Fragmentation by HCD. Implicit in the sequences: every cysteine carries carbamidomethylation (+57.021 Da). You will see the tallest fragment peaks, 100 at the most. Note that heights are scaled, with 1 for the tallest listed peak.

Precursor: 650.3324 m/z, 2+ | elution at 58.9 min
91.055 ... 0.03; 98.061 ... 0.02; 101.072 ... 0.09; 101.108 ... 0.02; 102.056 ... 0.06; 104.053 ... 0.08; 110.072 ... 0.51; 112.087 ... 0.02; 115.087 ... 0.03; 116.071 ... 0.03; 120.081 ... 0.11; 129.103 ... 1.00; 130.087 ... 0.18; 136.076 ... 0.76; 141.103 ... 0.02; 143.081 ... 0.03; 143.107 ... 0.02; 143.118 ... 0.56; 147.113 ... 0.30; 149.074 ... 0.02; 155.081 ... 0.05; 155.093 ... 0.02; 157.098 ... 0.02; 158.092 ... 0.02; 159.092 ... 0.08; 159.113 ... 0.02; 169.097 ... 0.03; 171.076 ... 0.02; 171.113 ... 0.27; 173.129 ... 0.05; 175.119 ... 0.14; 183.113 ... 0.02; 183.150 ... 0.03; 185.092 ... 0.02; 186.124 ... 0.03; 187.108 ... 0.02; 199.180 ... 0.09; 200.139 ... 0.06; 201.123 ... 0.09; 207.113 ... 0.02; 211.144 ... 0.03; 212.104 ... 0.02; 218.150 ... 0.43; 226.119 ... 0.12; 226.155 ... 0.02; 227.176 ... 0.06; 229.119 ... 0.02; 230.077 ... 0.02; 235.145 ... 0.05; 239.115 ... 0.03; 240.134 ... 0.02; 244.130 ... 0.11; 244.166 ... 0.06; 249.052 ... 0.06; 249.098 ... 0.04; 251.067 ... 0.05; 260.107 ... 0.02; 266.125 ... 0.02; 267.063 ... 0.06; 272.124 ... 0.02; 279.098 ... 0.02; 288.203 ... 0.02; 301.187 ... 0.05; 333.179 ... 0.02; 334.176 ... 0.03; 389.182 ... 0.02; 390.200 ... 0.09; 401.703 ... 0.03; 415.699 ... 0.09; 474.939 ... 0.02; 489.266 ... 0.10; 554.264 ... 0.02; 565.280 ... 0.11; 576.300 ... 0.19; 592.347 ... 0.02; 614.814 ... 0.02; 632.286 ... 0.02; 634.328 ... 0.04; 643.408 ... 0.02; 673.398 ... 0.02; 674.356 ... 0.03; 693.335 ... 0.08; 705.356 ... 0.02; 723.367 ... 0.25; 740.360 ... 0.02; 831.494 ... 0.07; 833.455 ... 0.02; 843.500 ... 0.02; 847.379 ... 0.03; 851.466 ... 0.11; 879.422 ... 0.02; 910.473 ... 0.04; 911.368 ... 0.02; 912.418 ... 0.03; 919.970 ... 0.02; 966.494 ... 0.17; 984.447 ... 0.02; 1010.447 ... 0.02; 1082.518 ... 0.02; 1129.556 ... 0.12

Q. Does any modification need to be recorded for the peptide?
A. No modification to report.

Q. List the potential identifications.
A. AVYDKFSVGDAK (0.99)

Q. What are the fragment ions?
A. Imm-K (101.11), Imm-F (120.08), y1-H2O (129.10), y1-NH3 (130.09), Imm-Y (136.08), a2 (143.12), y1 (147.11), int(VG) (157.10), int(SV-CO) (159.11), int(SV-H2O) (169.10), b2 (171.11), int(SV) (187.11), y2-H2O (200.14), y2-NH3 (201.12), y2 (218.15), int(DK) (244.13), int(VGD) (272.12), int(YD) (279.10), y3 (333.18), b3 (334.18), y4 (390.20), y5 (489.27), int(YDKF) (554.26), y10²⁺ (565.28), y6 (576.30), y11²⁺ (614.81), y7-H2O (705.36), y7 (723.37), y8-H2O (833.46), y8 (851.47), b8 (910.47), y9 (966.49), b10 (1082.52), y10 (1129.56)

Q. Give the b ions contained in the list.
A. b2, b3, b8 and b10.

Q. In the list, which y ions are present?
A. y1, y2, y3, y4, y5, y6, y7, y8, y9, y10 and y11.

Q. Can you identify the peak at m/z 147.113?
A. m/z 147.113 is due to y1, that is, the last residue (K), charge 1+.